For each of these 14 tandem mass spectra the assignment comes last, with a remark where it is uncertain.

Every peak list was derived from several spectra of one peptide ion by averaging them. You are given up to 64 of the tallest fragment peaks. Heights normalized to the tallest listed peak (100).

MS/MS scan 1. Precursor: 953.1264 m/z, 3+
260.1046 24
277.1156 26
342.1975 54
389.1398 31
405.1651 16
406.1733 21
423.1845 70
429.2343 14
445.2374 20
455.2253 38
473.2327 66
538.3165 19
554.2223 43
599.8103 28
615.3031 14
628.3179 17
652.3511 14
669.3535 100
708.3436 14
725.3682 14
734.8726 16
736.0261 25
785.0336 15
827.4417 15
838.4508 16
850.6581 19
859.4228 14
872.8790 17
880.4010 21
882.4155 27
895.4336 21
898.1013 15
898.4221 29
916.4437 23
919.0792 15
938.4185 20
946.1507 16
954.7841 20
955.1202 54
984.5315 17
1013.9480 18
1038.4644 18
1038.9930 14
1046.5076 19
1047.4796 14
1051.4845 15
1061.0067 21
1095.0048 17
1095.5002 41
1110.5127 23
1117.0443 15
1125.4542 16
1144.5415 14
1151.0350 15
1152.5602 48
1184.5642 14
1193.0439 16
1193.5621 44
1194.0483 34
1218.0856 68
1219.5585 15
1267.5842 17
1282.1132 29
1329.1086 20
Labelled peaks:
  669.3535 b6
  423.1845 y3
  1218.0856 b24++
  473.2327 b4
  342.1975 b3
  1152.5602 b23++
  554.2223 y4
  1095.5002 y21++ M+1
  455.2253 b4-H2O
  389.1398 int MQE
  1282.1132 b25++
  882.4155 b17++
  277.1156 y2-H2O
  260.1046 int MQ
  880.4010 y17++
  445.2374 a4
  1095.0048 y21++
  984.5315 b9
  405.1651 y3-H2O
  1193.0439 y23++
  1117.0443 b22++
  1051.4845 b21-H2O++
  1184.5642 y23-NH3++
  1144.5415 y22++
Matches:
1) ELVMPVPAFNVIN[Deamidated]GGSHAGNNLAMQEF - 0.60
2) ELVMPVPAFN[Deamidated]VINGGSHAGNNLAMQEF - 0.15
3) ELVMPVPAFNVINGGSHAGN[Deamidated]NLAMQEF - 0.10
4) ELVMPVPAFNVINGGSHAGNN[Deamidated]LAMQEF - 0.05
The peaks do not settle the modification site.

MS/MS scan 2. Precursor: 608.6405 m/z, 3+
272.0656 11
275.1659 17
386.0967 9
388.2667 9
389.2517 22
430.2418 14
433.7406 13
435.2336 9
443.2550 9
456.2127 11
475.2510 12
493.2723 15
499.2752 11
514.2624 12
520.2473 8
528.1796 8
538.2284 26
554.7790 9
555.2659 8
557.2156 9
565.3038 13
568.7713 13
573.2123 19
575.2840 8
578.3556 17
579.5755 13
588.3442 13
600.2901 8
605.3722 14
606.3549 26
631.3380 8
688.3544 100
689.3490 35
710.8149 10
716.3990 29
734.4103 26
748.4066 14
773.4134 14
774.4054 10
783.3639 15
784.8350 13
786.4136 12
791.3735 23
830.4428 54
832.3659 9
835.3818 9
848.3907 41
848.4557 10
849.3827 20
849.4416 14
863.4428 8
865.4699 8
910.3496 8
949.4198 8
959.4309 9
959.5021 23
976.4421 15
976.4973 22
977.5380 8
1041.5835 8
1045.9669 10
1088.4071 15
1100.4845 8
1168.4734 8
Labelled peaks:
  688.3544 y7
  830.4428 b8-H2O
  848.3907 y8
  689.3490 y7 M+1
  716.3990 b6-H2O
  734.4103 b6
  606.3549 b5
  791.3735 y15++
  959.5021 b9-NH3
  976.4973 b9
  849.3827 y8 M+1
  578.3556 a5
  275.1659 y3
  493.2723 b4
  976.4421 y9
  773.4134 b7-H2O
  588.3442 b5-H2O
  568.7713 b10++
  475.2510 b4-H2O
  499.2752 y5-NH3
  848.4557 b8
  774.4054 b7-NH3
  959.4309 y9-NH3
  631.3380 y6
Matches:
1) EILHIQGGQC[Carbamidomethyl]GN[Deamidated]QIGAK - 0.75
2) EILHIQGGQC[Carbamidomethyl]GNQ[Deamidated]IGAK - 0.25
The peaks do not settle the modification site.

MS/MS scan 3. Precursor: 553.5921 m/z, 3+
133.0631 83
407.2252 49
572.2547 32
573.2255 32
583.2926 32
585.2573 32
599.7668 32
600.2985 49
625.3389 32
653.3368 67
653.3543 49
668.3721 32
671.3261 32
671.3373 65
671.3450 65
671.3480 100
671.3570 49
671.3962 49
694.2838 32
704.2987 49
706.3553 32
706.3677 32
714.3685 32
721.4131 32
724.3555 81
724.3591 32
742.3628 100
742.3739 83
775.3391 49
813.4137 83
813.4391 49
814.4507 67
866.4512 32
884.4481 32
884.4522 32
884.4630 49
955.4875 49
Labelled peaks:
  133.0631 y1
  742.3739 b8
  813.4137 b9
  653.3368 b7-H2O
  671.3373 b7
  600.2985 b6
  955.4875 b11
  724.3591 b8-H2O
  866.4512 b10-H2O
  884.4481 b10
Matches:
1) EKEAAAAAAAAGEGAQEN - 0.90
Calculated monoisotopic mass: 1657.7544 Da | Bonds covered: 7 of 17 | Stretches of unproven order: E1-A6, G12-E17

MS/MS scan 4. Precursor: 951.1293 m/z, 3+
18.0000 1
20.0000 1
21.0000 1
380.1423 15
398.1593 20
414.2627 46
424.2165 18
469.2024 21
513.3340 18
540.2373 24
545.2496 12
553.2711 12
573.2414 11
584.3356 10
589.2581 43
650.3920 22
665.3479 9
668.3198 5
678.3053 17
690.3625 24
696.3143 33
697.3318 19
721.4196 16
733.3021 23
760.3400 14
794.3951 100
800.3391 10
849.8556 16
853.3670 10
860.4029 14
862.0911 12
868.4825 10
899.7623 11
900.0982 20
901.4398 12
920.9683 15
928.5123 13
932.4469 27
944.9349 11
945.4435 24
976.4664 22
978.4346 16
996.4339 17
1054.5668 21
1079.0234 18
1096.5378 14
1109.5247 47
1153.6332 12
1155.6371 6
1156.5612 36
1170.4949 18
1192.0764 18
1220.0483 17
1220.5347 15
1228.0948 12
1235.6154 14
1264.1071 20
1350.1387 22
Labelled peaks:
  414.2627 y4
  1156.5612 y21++
  696.3143 b9
  945.4435 precursor-NH3+++
  540.2373 b7
  650.3920 y6
  469.2024 b6
  1054.5668 y9
  900.0982 y26+++ M+1
  398.1593 b5
  513.3340 y5
  1192.0764 y22++
  678.3053 b9-H2O
  849.8556 b18++
  721.4196 y7
  380.1423 b5-H2O
  545.2496 b13++
  1153.6332 y10
  899.7623 y26+++
  868.4825 y8
  668.3198 a9
Matches:
1) GPN[Deamidated]GAAAGVGAQHSQC[Carbamidomethyl]YAVWFAHVPGLK - 0.90
Calculated monoisotopic mass: 2850.3660 Da | Bonds covered: 13 of 27 | Stretches of unproven order: G1-P2, N3-A5, G8-V9, G10-H13, S14-A18, P25-K28

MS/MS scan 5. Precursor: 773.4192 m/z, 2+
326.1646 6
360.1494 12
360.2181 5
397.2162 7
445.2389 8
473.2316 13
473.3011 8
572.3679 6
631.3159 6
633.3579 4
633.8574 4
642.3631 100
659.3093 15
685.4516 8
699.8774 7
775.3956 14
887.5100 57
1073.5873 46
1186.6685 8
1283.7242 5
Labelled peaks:
  642.3631 y12++
  887.5100 y9
  1073.5873 y10
  659.3093 b5
  473.2316 b4
  360.1494 b3
  445.2389 a4
  473.3011 y5
  1186.6685 y11
  685.4516 y7
  699.8774 y13++
  397.2162 int PLW
  631.3159 a5
  572.3679 y6
  326.1646 int DPL
  1283.7242 y12
  360.2181 y4
  633.3579 y12-H2O++
  633.8574 y12-NH3++
Matches:
1) FDPLWN[Deamidated]SLVLGGVK - 0.99
Calculated monoisotopic mass: 1544.8239 Da | Bonds covered: 9 of 13 | Stretches of unproven order: N6-S7, G11-K14

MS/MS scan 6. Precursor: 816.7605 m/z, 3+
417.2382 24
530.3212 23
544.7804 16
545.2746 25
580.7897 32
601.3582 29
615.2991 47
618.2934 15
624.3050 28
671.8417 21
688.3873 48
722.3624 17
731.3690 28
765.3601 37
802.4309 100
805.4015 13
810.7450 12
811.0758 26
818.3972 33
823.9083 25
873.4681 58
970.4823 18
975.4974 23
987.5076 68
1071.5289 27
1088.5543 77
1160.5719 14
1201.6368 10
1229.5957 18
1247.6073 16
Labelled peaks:
  802.4309 y7
  1088.5543 y10
  987.5076 y9
  873.4681 y8
  688.3873 y6
  615.2991 b11-H2O++
  765.3601 b6
  580.7897 b10++
  601.3582 y5
  624.3050 b11++
  731.3690 b13++
  1071.5289 b9-H2O
  811.0758 precursor-NH3+++
  545.2746 b9++
  823.9083 b15++
  417.2382 y3
  530.3212 y4
  975.4974 b8
  671.8417 b12-H2O++
  1229.5957 b11-H2O
  970.4823 y9-NH3
  722.3624 b13-H2O++
  544.7804 y10++
  1247.6073 b11
  618.2934 b5
  1160.5719 b10
  810.7450 precursor-H2O+++
  1201.6368 y11
Matches:
1) FVYAHFPINASITNANSAIEIR - 0.99
Calculated monoisotopic mass: 2447.2597 Da | Bonds covered: 14 of 21 | Stretches of unproven order: F1-H5, P7-I8, E20-R22

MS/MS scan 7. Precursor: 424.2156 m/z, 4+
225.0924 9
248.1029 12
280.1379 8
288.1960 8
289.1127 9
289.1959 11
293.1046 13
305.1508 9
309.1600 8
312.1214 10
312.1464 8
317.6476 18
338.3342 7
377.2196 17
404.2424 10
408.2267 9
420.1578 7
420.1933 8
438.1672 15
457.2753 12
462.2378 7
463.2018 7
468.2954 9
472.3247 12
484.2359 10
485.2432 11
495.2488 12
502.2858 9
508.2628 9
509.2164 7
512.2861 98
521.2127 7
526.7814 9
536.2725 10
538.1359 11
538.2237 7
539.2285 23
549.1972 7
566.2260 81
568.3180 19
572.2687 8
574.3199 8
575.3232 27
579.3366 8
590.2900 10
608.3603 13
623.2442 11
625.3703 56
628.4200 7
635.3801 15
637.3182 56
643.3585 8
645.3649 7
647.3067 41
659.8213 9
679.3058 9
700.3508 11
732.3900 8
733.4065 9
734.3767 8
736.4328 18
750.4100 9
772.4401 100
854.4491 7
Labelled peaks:
  772.4401 y6
  512.2861 y4
  566.2260 b7
  625.3703 y5
  485.2432 int FLSH
  408.2267 y3-NH3
  679.3058 b8
  508.2628 y9++
  288.1960 y2
  280.1379 int AHA
  538.2237 a7
Matches:
1) GAHAGDGLGN[Deamidated]AFLSHIR - 0.90
Calculated monoisotopic mass: 1692.8332 Da | Bonds covered: 6 of 16 | Stretches of unproven order: G1-G7, G9-A11, S14-H15, I16-R17

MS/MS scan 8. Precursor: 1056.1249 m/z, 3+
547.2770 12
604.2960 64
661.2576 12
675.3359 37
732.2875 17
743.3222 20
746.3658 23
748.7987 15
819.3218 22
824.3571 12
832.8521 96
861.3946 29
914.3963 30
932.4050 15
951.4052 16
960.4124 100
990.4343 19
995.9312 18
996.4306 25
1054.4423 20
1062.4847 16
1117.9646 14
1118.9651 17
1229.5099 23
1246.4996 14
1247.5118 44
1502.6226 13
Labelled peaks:
  960.4124 y20++
  832.8521 y17++
  604.2960 y6
  1247.5118 b12
  675.3359 y7
  914.3963 b9-H2O
  861.3946 y9
  996.4306 y21++ M+1
  1229.5099 b12-H2O
  746.3658 y8
  819.3218 b8
  990.4343 y10
  995.9312 y21++
  732.2875 b7
  951.4052 y20-H2O++
  748.7987 y15++
  932.4050 b9
  1117.9646 y23++
  1502.6226 b15
  661.2576 b6
  547.2770 y5
Matches:
1) EESSLDASIEDAPSAPASTC[Carbamidomethyl]SAEDAAGSDVAR - 0.90
Calculated monoisotopic mass: 3165.3528 Da | Bonds covered: 14 of 31 | Stretches of unproven order: E1-D6, E10-D11, P13-A15, P16-A17, S18-A22, S28-R32

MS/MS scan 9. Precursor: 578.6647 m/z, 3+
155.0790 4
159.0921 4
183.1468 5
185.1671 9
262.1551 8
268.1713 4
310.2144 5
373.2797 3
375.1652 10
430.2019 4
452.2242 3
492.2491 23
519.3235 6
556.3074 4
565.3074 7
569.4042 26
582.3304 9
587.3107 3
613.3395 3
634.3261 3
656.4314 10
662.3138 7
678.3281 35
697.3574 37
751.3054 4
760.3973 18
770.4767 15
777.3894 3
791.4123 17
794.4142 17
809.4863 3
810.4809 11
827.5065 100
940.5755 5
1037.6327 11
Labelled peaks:
  827.5065 y8
  697.3574 b7
  569.4042 y5
  794.4142 b8
  770.4767 y7
  1037.6327 y10
  810.4809 y8-NH3
  656.4314 y6
  582.3304 b6
  565.3074 b6-NH3
  519.3235 y10++
  310.2144 int PVI
  940.5755 y9
  268.1713 b3
  430.2019 int SNID
  155.0790 b2
  777.3894 b8-NH3
  809.4863 y8-H2O
  373.2797 y3
  452.2242 b5-NH3
Matches:
1) GPISNIDPIGNSPVIIK - 0.99
Calculated monoisotopic mass: 1732.9723 Da | Bonds covered: 10 of 16 | Stretches of unproven order: G1-P2, S4-I6, P13-V14, I15-K17

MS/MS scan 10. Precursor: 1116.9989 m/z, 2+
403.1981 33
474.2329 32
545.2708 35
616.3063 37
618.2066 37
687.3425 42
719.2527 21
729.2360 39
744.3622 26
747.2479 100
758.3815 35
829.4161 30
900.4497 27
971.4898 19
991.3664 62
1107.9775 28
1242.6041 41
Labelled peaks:
  747.2479 b7
  991.3664 b9
  687.3425 y9
  1242.6041 y16
  729.2360 b7-H2O
  618.2066 b6
  616.3063 y8
  545.2708 y7
  758.3815 y10
  403.1981 y5
  474.2329 y6
  829.4161 y11
  1107.9775 precursor-H2O++
  900.4497 y12
  719.2527 a7
  971.4898 y13
Matches:
1) GGDSWDEPFPSSAAAAAAAAGGGGR - 0.99
Calculated monoisotopic mass: 2231.9832 Da | Bonds covered: 12 of 24 | Stretches of unproven order: G1-D6, P8-F9, P10-S12, G21-R25

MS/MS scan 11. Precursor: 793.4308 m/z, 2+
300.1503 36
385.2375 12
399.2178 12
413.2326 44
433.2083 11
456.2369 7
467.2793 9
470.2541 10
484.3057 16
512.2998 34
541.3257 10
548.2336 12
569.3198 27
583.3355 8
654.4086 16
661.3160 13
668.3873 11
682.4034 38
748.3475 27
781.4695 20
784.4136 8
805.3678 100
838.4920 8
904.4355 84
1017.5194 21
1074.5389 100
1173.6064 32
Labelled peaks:
  1074.5389 y11
  805.3678 y8
  904.4355 y9
  413.2326 b4
  682.4034 b7
  300.1503 b3
  512.2998 b5
  1173.6064 y12
  569.3198 b6
  748.3475 y7
  1017.5194 y10
  781.4695 b8
  654.4086 a7
  484.3057 a5
  661.3160 y6
  385.2375 a4
  548.2336 y5
  433.2083 y4
  541.3257 a6
  838.4920 b9
  784.4136 precursor-H2O++
Matches:
1) GELLVGIVGSLDSGNR - 0.99
Calculated monoisotopic mass: 1584.8471 Da | Bonds covered: 10 of 15 | Stretches of unproven order: G1-L3, S13-R16

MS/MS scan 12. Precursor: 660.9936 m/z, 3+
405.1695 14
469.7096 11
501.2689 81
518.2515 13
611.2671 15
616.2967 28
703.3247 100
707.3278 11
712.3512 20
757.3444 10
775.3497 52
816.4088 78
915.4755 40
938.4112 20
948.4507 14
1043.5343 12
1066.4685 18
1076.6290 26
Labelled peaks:
  703.3247 y6
  501.2689 y4
  816.4088 y7
  775.3497 b7
  915.4755 y8
  616.2967 y5
  938.4112 b8
  1066.4685 b9
  405.1695 b3
  518.2515 b4
  1043.5343 y9
  757.3444 b7-H2O
Matches:
1) FQELGEAYQVLSDPTQR - 0.99
Calculated monoisotopic mass: 1979.9589 Da | Bonds covered: 9 of 16 | Stretches of unproven order: F1-E3, G5-A7, P14-R17

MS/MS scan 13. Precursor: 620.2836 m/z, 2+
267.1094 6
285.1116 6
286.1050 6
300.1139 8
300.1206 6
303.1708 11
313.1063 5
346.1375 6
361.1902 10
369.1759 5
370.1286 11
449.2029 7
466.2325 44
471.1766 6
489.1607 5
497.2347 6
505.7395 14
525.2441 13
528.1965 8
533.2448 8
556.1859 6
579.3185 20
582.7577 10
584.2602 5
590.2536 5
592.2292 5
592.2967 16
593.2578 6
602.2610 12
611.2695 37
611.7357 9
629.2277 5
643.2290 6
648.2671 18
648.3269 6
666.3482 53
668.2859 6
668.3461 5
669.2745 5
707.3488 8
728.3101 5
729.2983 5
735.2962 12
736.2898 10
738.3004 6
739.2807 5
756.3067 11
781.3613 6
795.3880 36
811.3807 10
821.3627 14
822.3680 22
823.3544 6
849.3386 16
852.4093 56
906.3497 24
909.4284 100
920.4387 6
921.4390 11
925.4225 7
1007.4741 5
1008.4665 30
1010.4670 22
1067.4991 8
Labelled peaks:
  909.4284 y9
  852.4093 y8
  666.3482 y6
  466.2325 y4
  611.2695 precursor-H2O++
  795.3880 y7
  1010.4670 y10
  579.3185 y5
  505.7395 y10++
  525.2441 y11-H2O++
  303.1708 y3
  756.3067 b9-H2O
  370.1286 b5-H2O
  582.7577 y12-H2O++
  1067.4991 y11
  449.2029 y4-NH3
  648.3269 y6-H2O
  643.2290 b8-H2O
  497.2347 y10-NH3++
  556.1859 b7-H2O
  313.1063 b4-H2O
Matches:
1) GN[Deamidated]GTGGESIYGAR - 0.99
Calculated monoisotopic mass: 1238.5527 Da | Bonds covered: 9 of 12 | Stretches of unproven order: G1-N2, G11-R13

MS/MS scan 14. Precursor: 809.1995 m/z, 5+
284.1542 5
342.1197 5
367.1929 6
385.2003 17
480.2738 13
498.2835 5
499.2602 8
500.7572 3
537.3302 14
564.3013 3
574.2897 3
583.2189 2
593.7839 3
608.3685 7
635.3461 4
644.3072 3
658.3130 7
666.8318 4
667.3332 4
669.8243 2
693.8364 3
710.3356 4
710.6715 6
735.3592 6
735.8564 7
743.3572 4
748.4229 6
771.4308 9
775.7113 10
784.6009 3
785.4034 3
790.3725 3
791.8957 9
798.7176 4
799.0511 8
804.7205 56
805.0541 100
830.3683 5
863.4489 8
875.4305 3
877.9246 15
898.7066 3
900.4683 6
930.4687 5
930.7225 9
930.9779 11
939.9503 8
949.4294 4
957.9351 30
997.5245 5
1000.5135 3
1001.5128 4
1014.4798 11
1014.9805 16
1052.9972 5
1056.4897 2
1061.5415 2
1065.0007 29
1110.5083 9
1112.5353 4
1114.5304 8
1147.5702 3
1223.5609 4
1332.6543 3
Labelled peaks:
  805.0541 y21+++ M+1
  804.7205 y21+++
  957.9351 y16++
  1065.0007 y18++
  385.2003 int SPVT
  1014.9805 y17++ M+1
  877.9246 y15++
  1014.4798 y17++
  775.7113 y20+++
  791.8957 y13++
  1114.5304 y19++
  863.4489 y7
  735.8564 y12++ M+1
  658.3130 y11-NH3++
  710.6715 y18+++ M+1
  748.4229 y6
  735.3592 y12++
  284.1542 int SPV
  710.3356 y18+++
  743.3572 y19+++
  949.4294 y16-NH3++
  667.3332 y11++ M+1
  1001.5128 y8 M+1
  666.8318 y11++
  635.3461 y5
  1000.5135 y8
  1147.5702 y9
  564.3013 y4
  500.7572 y8++
  1332.6543 y11
  574.2897 y9++
  1056.4897 y18-NH3++
Matches:
1) EKAKEILMEESN[Deamidated]VQSPVTIC[Carbamidomethyl]GDIHGQFHDLAELFR - 0.65
2) EKAKEILMEESNVQ[Deamidated]SPVTIC[Carbamidomethyl]GDIHGQFHDLAELFR - 0.25
The peaks do not settle the modification site.

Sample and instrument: Sample origin: Zea mays. Peptide fragmentation: CID.